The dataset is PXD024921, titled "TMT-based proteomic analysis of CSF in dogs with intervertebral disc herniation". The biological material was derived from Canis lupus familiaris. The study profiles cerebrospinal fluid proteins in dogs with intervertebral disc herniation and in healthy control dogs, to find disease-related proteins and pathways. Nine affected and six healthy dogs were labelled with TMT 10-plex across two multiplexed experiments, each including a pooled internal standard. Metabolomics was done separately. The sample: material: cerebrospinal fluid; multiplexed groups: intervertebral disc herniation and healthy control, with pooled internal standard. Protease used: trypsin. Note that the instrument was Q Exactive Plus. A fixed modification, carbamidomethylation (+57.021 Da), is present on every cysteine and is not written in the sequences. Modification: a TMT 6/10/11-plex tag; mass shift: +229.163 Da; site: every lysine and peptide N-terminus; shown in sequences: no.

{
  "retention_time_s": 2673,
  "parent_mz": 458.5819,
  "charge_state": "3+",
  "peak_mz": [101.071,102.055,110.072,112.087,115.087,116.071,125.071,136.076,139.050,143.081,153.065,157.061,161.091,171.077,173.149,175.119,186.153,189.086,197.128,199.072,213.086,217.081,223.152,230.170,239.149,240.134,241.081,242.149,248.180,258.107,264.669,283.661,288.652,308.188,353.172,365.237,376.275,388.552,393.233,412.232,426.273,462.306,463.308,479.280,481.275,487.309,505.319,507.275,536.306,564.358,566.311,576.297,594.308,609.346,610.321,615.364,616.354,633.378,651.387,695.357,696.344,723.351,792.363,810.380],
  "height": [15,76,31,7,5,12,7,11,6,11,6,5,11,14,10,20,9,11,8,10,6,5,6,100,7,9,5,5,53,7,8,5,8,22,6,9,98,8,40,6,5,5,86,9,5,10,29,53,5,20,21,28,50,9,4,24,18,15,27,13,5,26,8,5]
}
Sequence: YNSESTSK (99%)
Elemental formula: C53[13C]8H98N12[15N]2O21 | Calculated monoisotopic mass: 1372.7240 Da | Share of listed intensity explained: 63% | Bonds covered: 7 of 7 | Protein match: Histidine-rich glycoprotein (FETUB, A0A8C0NY37) | Protein positions: 177-184 | Neutral mass: 1372.724 Da | Stretches of unproven order: none
Identified fragments: 376.275 is y1, 463.308 is y2, 564.358 is y3, 651.387 is y4, 393.233 is b1, 507.275 is b2, 594.308 is b3, 723.351 is b4, 810.380 is b5, 223.152 is y2-H2O 2+, 633.378 is y4-H2O, 576.297 is b3-H2O, 365.237 is a1, 479.280 is a2, 566.311 is a3, 695.357 is a4, 161.091 is internal-ST-CO, 171.077 is internal-ST-H2O, 189.086 is internal-ST, 199.072 is internal-SE-H2O, 217.081 is internal-SE, 102.055 is imm E, 136.076 is imm Y, 230.170 is whole tag